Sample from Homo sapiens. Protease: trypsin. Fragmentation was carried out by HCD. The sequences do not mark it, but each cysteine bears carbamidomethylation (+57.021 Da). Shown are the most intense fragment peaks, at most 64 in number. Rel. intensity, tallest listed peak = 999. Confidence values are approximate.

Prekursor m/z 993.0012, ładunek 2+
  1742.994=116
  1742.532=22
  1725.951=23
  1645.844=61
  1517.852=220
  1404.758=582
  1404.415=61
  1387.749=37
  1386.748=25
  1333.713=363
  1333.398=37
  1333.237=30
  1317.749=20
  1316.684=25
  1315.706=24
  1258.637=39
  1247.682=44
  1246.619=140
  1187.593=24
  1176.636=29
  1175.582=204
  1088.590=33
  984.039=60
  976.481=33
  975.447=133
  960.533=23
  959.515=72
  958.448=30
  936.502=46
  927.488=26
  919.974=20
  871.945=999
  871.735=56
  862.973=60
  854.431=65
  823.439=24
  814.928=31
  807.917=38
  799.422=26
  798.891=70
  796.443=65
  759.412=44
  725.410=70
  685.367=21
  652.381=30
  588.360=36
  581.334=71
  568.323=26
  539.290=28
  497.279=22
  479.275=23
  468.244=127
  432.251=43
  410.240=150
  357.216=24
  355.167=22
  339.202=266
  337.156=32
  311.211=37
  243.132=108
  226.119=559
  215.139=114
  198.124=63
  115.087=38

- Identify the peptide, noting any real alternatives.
  LEPQIASASEYAHRGLDK
How sure: 99%
Alternative assignments: n/a

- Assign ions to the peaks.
  215.139	a2
243.132	b2
339.202	int(PQI)
357.216	y3-H2O
410.240	int(PQIA)
432.251	y4
468.244	b4
581.334	b5
725.410	y6
796.443	y7
871.945	y16^2
959.515	y8
1175.582	y10
1246.619	y11
1645.844	y15